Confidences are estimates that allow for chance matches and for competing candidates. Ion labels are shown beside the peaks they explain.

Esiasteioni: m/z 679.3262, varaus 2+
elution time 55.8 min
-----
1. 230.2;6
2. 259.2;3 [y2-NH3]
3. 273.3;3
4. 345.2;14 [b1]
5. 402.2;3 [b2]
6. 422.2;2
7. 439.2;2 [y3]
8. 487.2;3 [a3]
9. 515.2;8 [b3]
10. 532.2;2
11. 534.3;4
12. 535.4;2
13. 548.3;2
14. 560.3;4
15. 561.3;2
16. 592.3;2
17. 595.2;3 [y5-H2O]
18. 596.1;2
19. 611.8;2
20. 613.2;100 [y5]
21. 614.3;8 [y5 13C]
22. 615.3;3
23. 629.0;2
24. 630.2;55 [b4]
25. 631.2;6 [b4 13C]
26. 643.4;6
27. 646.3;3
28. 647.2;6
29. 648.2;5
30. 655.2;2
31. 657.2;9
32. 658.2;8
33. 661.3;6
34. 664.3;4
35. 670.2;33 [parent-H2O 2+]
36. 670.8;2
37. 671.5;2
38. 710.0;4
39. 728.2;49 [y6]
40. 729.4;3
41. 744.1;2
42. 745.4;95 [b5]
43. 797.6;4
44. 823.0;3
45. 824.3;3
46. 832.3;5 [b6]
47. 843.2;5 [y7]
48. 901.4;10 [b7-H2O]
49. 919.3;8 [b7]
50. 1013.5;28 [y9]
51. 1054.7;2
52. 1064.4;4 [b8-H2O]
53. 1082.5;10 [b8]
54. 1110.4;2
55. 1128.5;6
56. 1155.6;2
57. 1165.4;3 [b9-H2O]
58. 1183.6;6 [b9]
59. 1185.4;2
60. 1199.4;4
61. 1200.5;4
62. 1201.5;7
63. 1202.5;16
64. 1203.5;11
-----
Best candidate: [TMT6plex]-DGIDDSSYTR [99%]
Modifications: a TMT 6/10/11-plex tag on the N-terminus
Formula: C53[13C]4H89N14[15N]O23
Theoretical neutral mass: 1356.6360 Da
Share of listed intensity explained: 74%
From protein: histone deacetylase (PAPYR_2884, A0ABQ8URG7)
Protein's organism: Paratrimastix pyriformis
Residues the ladder does not order: none

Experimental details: Sample from Paratrimastix pyriformis. The sample: material: cells; tmt channels: differential centrifugation subcellular fractions (LOPIT). Protease: trypsin. Spectra were recorded on Orbitrap Fusion using CID fragmentation. Fragment m/z values are accurate only to about 0.5.